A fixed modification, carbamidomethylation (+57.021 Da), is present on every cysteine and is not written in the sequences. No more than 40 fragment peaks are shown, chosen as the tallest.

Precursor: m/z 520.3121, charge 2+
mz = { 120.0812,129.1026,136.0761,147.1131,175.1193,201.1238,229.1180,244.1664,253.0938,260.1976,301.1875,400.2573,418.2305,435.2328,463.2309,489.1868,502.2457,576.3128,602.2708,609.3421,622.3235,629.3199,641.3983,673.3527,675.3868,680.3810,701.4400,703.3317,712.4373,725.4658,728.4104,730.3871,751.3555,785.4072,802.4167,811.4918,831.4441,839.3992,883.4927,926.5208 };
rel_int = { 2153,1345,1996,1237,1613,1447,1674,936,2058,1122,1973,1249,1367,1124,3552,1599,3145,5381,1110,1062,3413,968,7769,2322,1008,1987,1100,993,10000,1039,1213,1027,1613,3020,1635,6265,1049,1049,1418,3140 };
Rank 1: LDVAGALVGPK, probability 0.99
Mods: none; Formula: C47H82N12O14; Theoretical neutral mass: 1038.6073 Da; Bonds covered: 8 of 10; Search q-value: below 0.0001; Order taken from the database: G5-L7
Annotated peaks:
  147.1131 y1
  244.1664 y2
  301.1875 y3
  400.2573 y4
  641.3983 y7
  712.4373 y8
  926.5208 y10
  229.1180 b2
  129.1026 y1-H2O
  201.1238 a2
Likely also present: DHPILVEEGFAEAK, charge 3, m/z 518.93; its peaks: b2 253.0938, y4 418.2305, b4 463.2309, b5 576.3128, y6 622.3235, b6 675.3868

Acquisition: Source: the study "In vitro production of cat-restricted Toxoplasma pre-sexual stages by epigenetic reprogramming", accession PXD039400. The study covers Homo sapiens and Toxoplasma gondii RH. Conditions of this sample: strain: RH AP2XII-1 mAID / AP2XI-2 mAID; material: infected human foreskin fibroblast cells; genotype: AP2XII-1 and AP2XI-2 conditional double knockdown (auxin-inducible degron); treatment: indole-3-acetic acid (AP2 depletion); time: 48 h; medium: DMEM with 10% fetal bovine serum. The protease used was trypsin. Source instrument: Q Exactive HF.